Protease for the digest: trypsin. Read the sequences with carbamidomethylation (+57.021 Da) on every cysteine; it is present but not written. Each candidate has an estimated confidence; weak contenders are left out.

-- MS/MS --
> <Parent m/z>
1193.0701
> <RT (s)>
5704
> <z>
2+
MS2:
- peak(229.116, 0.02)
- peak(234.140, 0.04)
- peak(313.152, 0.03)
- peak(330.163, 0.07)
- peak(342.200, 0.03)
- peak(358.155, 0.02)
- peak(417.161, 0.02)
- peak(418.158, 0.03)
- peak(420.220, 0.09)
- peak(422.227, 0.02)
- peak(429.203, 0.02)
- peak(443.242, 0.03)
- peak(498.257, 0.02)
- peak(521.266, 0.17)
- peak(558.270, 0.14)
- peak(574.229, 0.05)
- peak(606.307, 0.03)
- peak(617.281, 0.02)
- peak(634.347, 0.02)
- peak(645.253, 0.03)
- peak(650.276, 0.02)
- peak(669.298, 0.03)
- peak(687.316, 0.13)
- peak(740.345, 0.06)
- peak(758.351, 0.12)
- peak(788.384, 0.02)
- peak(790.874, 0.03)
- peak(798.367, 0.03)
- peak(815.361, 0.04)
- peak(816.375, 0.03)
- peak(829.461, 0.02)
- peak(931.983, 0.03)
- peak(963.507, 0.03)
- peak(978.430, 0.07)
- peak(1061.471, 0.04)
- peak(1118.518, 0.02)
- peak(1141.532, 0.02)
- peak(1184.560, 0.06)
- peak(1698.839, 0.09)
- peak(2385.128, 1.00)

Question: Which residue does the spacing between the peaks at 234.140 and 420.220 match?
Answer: With a residue mass of 186.079, tryptophan (W) matches the gap of 186.080.

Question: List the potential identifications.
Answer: TDILDEAGYTIDDLTDITWSK
Probability: 0.99

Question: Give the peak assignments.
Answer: internal DI (229.116), y2 (234.140), b3 (330.163), internal DIL (342.200), internal LDE (358.155), y3 (420.220), b4 (443.242), y4 (521.266), b5 (558.270), y5 (634.347), b6-H2O (669.298), b6 (687.316), b7-H2O (740.345), b7 (758.351), b8 (815.361), y8 (963.507), b9 (978.430), b10-H2O (1061.471), precursor-NH3++ (1184.560)

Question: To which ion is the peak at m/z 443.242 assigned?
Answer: m/z 443.242 is assigned as b4, that is, the first 4 residues (TDIL), charge 1+.